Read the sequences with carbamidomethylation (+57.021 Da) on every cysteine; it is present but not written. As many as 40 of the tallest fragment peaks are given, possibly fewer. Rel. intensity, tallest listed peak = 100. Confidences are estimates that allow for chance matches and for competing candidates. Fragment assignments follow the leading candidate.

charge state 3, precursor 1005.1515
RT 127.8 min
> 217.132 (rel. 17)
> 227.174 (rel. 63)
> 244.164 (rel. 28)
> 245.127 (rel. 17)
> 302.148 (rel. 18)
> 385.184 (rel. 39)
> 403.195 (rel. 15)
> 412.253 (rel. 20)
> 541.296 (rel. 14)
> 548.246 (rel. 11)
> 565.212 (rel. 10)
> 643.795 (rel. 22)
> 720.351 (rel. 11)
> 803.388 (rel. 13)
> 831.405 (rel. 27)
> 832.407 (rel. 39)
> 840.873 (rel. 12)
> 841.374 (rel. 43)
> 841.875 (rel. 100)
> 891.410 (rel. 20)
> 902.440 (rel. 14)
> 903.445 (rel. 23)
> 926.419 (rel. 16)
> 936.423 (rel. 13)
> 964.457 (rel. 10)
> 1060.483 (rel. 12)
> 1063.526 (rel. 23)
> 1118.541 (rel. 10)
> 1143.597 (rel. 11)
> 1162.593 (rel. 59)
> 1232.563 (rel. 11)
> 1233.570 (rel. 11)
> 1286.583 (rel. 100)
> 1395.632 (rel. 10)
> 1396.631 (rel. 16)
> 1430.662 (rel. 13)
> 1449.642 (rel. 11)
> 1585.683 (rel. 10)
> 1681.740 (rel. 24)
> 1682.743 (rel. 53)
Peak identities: 217.13 internal PF-CO | 227.17 b2 | 244.16 y2 | 245.13 internal PF | 302.15 internal PFG | 403.20 internal PFGT | 412.25 y4 | 541.30 y5 | 643.80 y11^2 | 803.39 y7 | 832.41 b7-NH3 | 926.42 y16^2 | 964.46 b8 | 1060.48 y9 | 1063.53 b9 | 1162.59 b10 | 1286.58 y11 | 1449.64 y12
ID: LLSEKYDDVVPFGTYPEEQFDEPAPK (confidence 90%)
Formula: C139H201N29O46
Intensity explained: 50%
Protein match: Si:dkey-17e16.9 (LOC115573718, A0A671WXM6)
Location: 566-591
Observed mass: 3012.433 Da

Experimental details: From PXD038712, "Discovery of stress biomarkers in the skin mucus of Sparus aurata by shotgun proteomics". Species of origin: Sparus aurata. The proteins were cleaved with trypsin. Instrument used: Q Exactive.